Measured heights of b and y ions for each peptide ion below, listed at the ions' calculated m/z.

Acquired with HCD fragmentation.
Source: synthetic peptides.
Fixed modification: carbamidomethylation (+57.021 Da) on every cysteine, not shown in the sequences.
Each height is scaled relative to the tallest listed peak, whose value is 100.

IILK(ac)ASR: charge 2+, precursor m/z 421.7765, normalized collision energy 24
175.119 [1] <y1>; 227.175 [27] <b2>; 262.151 [3] <y2>; 308.692 [20] <y5 2+>; 333.188 [10] <y3>; 340.259 [2] <b3>
365.235 [7] <y6 2+>; 503.294 [21] <y4>; 616.378 [100] <y5>; 729.462 [14] <y6>

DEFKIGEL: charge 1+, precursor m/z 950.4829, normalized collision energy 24
245.077 [6] <b2>; 392.145 [21] <b3>; 520.240 [30] <b4>; 559.345 [17] <y5>; 633.324 [100] <b5>; 690.346 [22] <b6>
706.413 [23] <y6>; 819.388 [70] <b7>; 835.456 [7] <y7>

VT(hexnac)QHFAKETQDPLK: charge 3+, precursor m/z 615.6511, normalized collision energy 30
147.113 [19] <y1>; 260.197 [6] <y2>; 357.250 [100] <y3>; 472.277 [9] <y4>; 588.817 [2] <y10 2+>; 600.335 [3] <y5>
657.346 [33] <y11 2+>; 701.383 [15] <y6>; 721.375 [23] <y12 2+>; 830.425 [14] <y7>; 958.520 [14] <y8>; 1029.557 [30] <y9>
1176.626 [22] <y10>; 1313.685 [11] <y11>